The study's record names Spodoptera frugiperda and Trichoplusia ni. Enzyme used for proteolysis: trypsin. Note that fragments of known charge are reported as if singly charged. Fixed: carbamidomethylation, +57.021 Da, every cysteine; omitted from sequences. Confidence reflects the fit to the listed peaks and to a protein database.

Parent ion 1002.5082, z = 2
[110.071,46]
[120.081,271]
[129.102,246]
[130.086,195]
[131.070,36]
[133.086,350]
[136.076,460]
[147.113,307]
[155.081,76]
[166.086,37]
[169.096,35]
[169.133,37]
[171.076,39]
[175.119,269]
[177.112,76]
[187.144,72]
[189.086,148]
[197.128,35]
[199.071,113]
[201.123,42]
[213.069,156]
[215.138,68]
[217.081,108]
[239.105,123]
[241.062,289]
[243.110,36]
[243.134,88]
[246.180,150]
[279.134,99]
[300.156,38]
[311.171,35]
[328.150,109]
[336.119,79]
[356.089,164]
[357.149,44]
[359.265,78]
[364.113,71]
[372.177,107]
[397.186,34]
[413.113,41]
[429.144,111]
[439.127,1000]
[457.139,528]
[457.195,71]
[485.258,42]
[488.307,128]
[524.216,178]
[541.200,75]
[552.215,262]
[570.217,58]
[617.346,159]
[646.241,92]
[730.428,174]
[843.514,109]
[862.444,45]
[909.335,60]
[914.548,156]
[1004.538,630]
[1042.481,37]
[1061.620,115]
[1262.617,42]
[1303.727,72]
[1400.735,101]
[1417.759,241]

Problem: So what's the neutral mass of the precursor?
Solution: The calculation (m/z − 1.00728) × 2 returns 2003.002 Da.

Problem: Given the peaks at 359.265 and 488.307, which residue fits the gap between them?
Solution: The residue matching the gap of 129.042 is glutamate (E), residue mass 129.043.

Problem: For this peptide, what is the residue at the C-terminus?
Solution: Lysine (K).

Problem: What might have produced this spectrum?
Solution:
* CPDTINNQFALLEELVK (prob. 0.99)

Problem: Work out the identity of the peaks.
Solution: immonium F at 120.081 | y1-H2O at 129.102 | y1-NH3 at 130.086 | y1 at 147.113 | y2 at 246.180 | internal NNQ at 357.149 | y3 at 359.265 | internal LEE at 372.177 | internal LLEE at 485.258 | y4 at 488.307 | y5 at 617.346 | y6 at 730.428 | y7 at 843.514 | y8 at 914.548 | y9 at 1061.620 | y11 at 1303.727 | y12-NH3 at 1400.735 | y12 at 1417.759